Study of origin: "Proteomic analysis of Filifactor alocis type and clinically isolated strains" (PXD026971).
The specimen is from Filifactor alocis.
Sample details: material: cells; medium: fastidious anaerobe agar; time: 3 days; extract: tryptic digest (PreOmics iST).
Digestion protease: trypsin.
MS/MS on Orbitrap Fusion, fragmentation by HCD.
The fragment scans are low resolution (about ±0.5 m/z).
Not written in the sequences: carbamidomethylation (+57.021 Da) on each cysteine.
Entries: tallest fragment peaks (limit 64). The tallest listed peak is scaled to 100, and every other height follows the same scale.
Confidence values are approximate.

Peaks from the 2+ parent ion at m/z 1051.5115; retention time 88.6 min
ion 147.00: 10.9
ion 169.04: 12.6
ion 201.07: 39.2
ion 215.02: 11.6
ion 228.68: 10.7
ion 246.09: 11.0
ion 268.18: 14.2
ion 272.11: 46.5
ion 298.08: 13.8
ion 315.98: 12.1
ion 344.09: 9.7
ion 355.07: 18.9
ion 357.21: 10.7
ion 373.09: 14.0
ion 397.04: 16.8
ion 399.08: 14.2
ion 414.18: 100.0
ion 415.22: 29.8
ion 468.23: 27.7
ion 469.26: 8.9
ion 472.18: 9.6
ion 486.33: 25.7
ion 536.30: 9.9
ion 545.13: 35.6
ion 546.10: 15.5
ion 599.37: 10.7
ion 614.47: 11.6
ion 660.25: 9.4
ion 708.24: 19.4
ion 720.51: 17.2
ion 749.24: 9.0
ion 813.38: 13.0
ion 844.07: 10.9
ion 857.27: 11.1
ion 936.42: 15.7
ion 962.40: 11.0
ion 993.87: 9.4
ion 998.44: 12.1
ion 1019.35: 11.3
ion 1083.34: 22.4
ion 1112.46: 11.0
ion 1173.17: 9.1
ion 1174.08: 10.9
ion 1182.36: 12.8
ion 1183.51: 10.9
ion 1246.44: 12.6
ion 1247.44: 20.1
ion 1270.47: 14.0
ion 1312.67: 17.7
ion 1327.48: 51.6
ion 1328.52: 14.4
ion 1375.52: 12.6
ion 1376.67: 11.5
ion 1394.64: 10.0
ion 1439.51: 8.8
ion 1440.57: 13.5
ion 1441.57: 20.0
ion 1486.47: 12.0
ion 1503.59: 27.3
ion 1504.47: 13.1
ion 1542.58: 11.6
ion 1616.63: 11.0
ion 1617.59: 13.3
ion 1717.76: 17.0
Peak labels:
  147.00 y(1)
  246.09 y(2)
  414.18 y(4)
  545.13 y(5)
  708.24 y(6)
  936.42 y(8)
  1083.34 y(9)
  1246.44 y(10)
  1375.52 y(11)
  1503.59 y(12)
  1616.63 y(13)
  1717.76 y(14)
  201.07 b(2)
  272.11 b(3)
  486.33 b(5)
  599.37 b(6)
  1019.35 b(9)
  1394.64 b(12)
  468.23 b(5)-H2O
  357.21 a(4)
  415.22 y(4)+i
  469.26 b(5)-H2O+i
  546.10 y(5)+i
  1376.67 y(11)+i
  1504.47 y(12)+i
  1617.59 y(13)+i
Candidate peptides:
  AEAITLQEYM(+15.99)DLYMPAVK: near certain, 99%
Modifications: oxidation on M10; Elemental formula: C94H148N20O30S2; Cleavages seen: 14 of 17; Source protein: Copper amine oxidase-like N-terminal domain-containing protein (HMPREF0389_01643, D6GU53); Neutral mass: 2101.008 Da; Order not shown by the fragments: A1-E2, D11-L12, P15-A16